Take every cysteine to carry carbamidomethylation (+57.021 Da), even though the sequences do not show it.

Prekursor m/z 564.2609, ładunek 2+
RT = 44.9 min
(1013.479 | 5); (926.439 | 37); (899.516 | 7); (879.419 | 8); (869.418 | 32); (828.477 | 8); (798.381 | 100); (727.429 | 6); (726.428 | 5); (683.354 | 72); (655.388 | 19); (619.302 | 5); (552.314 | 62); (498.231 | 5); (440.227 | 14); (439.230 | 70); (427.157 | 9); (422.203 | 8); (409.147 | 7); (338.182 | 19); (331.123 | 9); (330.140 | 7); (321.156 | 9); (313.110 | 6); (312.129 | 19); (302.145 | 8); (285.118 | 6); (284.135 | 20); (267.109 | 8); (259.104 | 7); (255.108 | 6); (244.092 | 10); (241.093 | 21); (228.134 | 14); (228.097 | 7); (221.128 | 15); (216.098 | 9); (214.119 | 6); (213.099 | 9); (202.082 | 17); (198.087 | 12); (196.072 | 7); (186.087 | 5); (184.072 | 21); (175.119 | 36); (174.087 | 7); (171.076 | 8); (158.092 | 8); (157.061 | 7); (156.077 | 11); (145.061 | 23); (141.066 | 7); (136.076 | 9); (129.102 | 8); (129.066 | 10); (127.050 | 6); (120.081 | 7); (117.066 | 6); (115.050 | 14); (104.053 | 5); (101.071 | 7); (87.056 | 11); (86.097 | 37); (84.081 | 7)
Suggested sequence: GGSGADMITYR
ID confidence: secure
Runners-up: none close
Modifications: none
Molecular formula: C46H74N14O17S
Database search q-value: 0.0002
Organism: Segatella baroniae
Residues whose order the peaks leave open: none
Ions assigned:
798.381 → y(6)
683.354 → y(5)
439.230 → y(3)
552.314 → y(4)
926.439 → y(8)
86.097 → immonium L/I
175.119 → y(1)
869.418 → y(7)
145.061 → internal-GS
241.093 → b(4)-H2O
184.072 → b(3)-H2O
338.182 → y(2)
312.129 → b(5)-H2O
202.082 → b(3)
115.050 → b(2)
198.087 → internal-SGA-H2O
87.056 → a(2)
129.066 → internal-GA
244.092 → internal-GAD
216.098 → internal-SGA
321.156 → y(2)-NH3
427.157 → b(6)-H2O
331.123 → internal-SGAD
136.076 → immonium Y
158.092 → y(1)-NH3
422.203 → y(3)-NH3
302.145 → a(5)
101.071 → internal-GA-CO
330.140 → b(5)
174.087 → a(3)
259.104 → b(4)
117.066 → internal-GS-CO
127.050 → internal-GS-H2O
104.053 → immonium M
1013.479 → y(9)
498.231 → y(9)-H2O(2+)

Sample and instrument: The sample material stems from Segatella baroniae B14. Conditions of this sample: strain: B14; material: cells; medium: M2-B. The digest was prepared with trypsin. MS/MS on Q Exactive HF, fragmentation by HCD.